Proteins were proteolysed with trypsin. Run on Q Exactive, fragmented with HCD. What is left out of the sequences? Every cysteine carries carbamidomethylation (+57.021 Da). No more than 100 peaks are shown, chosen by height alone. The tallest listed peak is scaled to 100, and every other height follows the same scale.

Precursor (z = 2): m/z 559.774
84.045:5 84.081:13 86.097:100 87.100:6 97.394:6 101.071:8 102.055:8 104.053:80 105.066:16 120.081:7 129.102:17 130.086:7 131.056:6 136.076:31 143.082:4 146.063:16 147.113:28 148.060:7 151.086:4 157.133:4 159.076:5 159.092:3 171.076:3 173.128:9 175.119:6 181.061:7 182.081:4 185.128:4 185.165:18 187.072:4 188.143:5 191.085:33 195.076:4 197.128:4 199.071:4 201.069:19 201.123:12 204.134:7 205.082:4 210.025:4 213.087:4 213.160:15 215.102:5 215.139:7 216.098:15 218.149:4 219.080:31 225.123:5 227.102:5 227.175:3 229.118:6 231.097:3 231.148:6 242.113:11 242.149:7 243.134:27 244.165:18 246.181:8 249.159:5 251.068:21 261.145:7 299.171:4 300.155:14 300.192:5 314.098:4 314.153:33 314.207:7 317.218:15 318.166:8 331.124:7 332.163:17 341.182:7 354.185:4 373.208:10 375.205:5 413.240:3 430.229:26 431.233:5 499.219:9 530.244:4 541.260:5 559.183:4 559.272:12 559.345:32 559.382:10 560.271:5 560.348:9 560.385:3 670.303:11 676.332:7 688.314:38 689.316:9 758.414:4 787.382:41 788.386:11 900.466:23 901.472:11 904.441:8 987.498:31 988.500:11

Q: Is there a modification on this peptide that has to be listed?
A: No reportable modification.

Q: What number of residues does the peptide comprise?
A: Length: 10 residues.

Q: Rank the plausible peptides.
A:
- MSLVEEGPEK (confidence 0.99)

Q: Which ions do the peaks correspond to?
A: 84.045 (immonium E-H2O); 84.081 (immonium K-NH3); 86.097 (immonium L/I); 87.100 (immonium L/I 13C); 102.055 (immonium E); 104.053 (immonium M); 129.102 (y1-H2O); 130.086 (y1-NH3); 147.113 (y1); 159.076 (internal EG-CO); 173.128 (internal SL-CO); 185.165 (internal LV-CO); 187.072 (internal EG); 191.085 (a2); 201.069 (b2-H2O); 201.123 (internal SL); 213.160 (internal LV); 219.080 (b2); 227.102 (internal PE); 229.118 (internal VE); 300.192 (internal SLV); 314.153 (b3-H2O); 332.163 (b3); 373.208 (y3); 430.229 (y4); 431.233 (y4 13C); 541.260 (y5-H2O); 670.303 (y6-H2O); 688.314 (y6); 689.316 (y6 13C); 787.382 (y7); 788.386 (y7 13C); 900.466 (y8); 901.472 (y8 13C); 987.498 (y9); 988.500 (y9 13C)

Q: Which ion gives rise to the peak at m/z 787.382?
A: m/z 787.382 is due to y7, that is, the last 7 residues (VEEGPEK), charge 1+.

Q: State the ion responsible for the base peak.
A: m/z 86.097 = immonium L/I; the immonium ion of leucine or isoleucine.

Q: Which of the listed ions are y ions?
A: y1, y3, y4, y6, y7, y8 and y9.